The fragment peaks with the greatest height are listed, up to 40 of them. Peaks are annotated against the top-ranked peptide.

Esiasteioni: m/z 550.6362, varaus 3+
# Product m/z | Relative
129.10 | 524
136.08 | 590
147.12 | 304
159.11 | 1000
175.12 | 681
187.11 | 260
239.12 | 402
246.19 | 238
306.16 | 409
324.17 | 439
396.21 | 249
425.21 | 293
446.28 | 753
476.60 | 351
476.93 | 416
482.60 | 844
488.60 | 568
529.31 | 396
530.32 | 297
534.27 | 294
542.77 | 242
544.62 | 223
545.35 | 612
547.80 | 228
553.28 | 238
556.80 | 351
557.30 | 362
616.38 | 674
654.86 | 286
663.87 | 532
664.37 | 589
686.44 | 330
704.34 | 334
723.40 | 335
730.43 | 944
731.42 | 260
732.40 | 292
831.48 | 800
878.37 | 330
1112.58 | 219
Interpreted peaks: a2 at 159.11, y1 at 175.12, b2 at 187.11, internal-HT at 239.12, b3-H2O at 306.16, b3 at 324.17, b4 at 425.21, y4 at 446.28, y14+++ at 488.60, y5 at 545.35, y11-H2O++ at 547.80, b11++ at 553.28, y11++ at 556.80, y11++ M+1 at 557.30, y6 at 616.38, y13-H2O++ at 654.86, y13++ at 663.87, y13++ M+1 at 664.37, y7 at 730.43, y14++ at 732.40, y8 at 831.48, y11 at 1112.58
Proposed sequence: SVHTLSGHTNAVATVR (almost certain)
Molecular formula: C69H116N24O23; Calculated monoisotopic mass: 1648.8645 Da; Precursor mass error: +13.5 ppm; Matched intensity: 63%; Bonds covered: 10 of 15; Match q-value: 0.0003; Observed mass: 1648.887 Da; Order not fixed by the main ion series: S1-V2, S6-H8, A13-V15

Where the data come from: The sample under study is from Homo sapiens. Sample details: strain: HK-2; material: cells; treatment: sodium oxalate. Proteolytic enzyme: trypsin. The instrument was Q Exactive, and the fragmentation method was HCD.